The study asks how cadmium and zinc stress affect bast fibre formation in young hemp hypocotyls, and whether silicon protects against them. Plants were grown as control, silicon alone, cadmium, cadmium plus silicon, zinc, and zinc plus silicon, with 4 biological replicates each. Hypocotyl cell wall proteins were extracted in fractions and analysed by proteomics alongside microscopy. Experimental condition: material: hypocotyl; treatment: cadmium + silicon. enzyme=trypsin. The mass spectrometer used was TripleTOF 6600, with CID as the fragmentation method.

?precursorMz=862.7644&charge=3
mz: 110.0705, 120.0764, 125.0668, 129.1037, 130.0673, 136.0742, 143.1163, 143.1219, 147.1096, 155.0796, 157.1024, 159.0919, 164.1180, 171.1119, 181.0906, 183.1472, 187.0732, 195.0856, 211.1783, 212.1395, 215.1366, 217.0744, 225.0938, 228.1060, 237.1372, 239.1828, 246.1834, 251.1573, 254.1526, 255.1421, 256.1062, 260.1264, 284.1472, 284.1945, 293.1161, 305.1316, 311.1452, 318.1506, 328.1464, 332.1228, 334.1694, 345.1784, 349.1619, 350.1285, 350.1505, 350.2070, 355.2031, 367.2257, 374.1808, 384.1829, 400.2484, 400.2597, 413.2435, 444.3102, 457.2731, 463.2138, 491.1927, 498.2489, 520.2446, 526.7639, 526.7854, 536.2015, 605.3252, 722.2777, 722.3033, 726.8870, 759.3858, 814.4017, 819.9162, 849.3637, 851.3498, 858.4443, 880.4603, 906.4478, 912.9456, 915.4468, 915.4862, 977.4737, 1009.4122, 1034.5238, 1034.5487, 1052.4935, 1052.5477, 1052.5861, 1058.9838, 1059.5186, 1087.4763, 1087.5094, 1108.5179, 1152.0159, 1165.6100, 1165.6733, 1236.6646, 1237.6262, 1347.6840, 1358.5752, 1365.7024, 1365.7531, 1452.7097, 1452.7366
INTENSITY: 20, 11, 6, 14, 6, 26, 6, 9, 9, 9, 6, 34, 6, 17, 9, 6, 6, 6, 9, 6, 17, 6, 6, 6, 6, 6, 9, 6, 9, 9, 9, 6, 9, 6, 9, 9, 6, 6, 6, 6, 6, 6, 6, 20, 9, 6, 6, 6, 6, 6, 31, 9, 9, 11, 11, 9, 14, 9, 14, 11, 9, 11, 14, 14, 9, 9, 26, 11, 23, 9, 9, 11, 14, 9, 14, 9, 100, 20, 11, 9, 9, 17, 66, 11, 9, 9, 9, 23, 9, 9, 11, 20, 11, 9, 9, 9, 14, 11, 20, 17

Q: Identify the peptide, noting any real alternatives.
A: LGIEGYEWWSEALHGVSNTGPGVK, 0.99

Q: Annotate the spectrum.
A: 110.0705 Imm-H; 136.0742 Imm-Y; 143.1163 a2; 155.0796 GP internal; 159.0919 Imm-W; 171.1119 b2; 195.0856 HG internal; 246.1834 y2; 284.1945 b3; 400.2597 y4; 413.2435 b4; 457.2731 y5; 463.2138 IEGY internal; 526.7854 y11(2+); 726.8870 y15(2+); 759.3858 y8; 819.9162 y16(2+); 912.9456 y17(2+); 915.4862 y10; 977.4737 y18(2+); 1034.5487 y11-H2O; 1052.5477 y11; 1087.5094 y20(2+); 1165.6100 y12; 1236.6646 y13; 1347.6840 y14-H2O; 1365.7024 y14; 1452.7366 y15

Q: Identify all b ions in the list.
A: b2, b3 and b4.

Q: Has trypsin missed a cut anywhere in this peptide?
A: None.

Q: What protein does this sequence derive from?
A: Fibronectin type III-like domain-containing protein (G4B88_018173, A0A7J6EKS8), residues 690 to 713; number of other genes with the same peptide: 3.

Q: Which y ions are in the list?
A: y2, y4, y5, y8, y10, y11, y12, y13, y14, y15, y16, y17, y18 and y20.